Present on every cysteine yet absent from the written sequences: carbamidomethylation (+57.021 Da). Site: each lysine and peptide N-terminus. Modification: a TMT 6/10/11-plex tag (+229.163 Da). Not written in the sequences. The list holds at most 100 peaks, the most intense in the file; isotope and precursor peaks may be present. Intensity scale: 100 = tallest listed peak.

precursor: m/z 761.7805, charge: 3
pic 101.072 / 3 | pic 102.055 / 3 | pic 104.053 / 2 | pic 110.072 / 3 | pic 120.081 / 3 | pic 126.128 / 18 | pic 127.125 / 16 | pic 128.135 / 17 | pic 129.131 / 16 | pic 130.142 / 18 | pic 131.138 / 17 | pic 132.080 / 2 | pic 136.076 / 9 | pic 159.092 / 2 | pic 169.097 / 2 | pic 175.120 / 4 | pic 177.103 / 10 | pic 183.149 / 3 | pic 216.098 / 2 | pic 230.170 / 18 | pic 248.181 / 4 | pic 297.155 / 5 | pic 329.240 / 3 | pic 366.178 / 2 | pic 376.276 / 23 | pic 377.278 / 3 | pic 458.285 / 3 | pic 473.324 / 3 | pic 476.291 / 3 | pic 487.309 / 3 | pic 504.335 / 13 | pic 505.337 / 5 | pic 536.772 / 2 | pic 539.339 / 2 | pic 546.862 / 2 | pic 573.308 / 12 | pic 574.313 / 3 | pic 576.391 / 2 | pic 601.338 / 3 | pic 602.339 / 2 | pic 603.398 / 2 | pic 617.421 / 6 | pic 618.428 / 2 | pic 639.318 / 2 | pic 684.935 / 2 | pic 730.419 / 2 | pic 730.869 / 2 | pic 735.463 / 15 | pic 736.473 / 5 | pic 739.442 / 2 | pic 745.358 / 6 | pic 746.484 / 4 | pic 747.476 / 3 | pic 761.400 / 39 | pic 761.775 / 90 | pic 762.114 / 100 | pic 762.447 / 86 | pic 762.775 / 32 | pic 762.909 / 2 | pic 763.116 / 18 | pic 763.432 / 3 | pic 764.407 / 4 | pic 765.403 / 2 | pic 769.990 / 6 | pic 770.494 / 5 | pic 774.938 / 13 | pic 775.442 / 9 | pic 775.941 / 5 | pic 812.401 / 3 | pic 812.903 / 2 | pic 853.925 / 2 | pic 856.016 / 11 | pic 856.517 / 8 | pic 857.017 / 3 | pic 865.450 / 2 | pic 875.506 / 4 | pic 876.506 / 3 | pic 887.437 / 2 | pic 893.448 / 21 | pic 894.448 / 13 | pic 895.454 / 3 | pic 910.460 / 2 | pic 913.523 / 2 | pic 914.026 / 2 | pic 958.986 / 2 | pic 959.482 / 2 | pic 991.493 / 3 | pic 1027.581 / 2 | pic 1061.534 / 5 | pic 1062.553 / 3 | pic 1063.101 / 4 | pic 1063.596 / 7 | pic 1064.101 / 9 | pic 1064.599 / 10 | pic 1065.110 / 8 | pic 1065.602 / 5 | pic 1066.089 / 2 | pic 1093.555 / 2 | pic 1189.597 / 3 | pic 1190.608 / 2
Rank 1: VEN[+0.9840]GDGIYLKPVYK (99%)
PTMs: deamidation on N3; Chemical formula: C98[13C]12H174N19[15N]3O29; Calculated mass: 2282.3131 Da; Error: +2.9 ppm; Matched intensity: 66%; Protein: Complement factor H (Cfh, Q91YB6); Species: Rattus norvegicus; Order taken from the database: G4-D5, G6-I7, P11-V12
Identified fragments:
  102.06 immonium E
  126.13 reporter
  127.13 reporter
  128.14 reporter
  129.13 reporter
  130.14 reporter
  131.14 reporter
  136.08 immonium Y
  230.17 intact tag
  329.24 b1
  376.28 y1
  377.28 y1 isotope
  458.29 b2
  539.34 y2
  546.86 y5++
  573.31 b3
  574.31 b3 isotope
  603.40 y6++
  684.94 y7++
  735.46 y4
  736.47 y4 isotope
  745.36 b5
  761.78 parent+++
  762.11 parent+++ isotope
  762.45 parent+++ 2nd isotope
  762.78 parent+++ 3rd isotope
  769.99 y9++
  770.49 y9++ isotope
  774.94 b10++
  775.44 b10++ isotope
  775.94 b10++ 2nd isotope
  856.02 y11++
  856.52 y11++ isotope
  857.02 y11++ 2nd isotope
  913.52 y12++
  914.03 y12++ isotope

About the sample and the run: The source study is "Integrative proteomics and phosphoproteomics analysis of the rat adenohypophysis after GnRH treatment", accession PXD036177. The sample originates from Rattus norvegicus. The study asks how gonadotropin-releasing hormone (GnRH) stimulation changes protein abundance and protein phosphorylation in the rat adenohypophysis, in relation to FSH synthesis and secretion. Male rats received a GnRH analog (gonadorelin) or served as negative controls, three pooled replicates per group. Samples were TMT-labelled, combined, fractionated by high-pH HPLC and analysed for the proteome and an IMAC-enriched phosphoproteome. Sample details: material: adenohypophysis; multiplexed conditions: negative control and GnRH (gonadorelin) treated. Proteolytic enzyme: trypsin. The mass spectrometer used was Q Exactive HF, with HCD as the fragmentation method.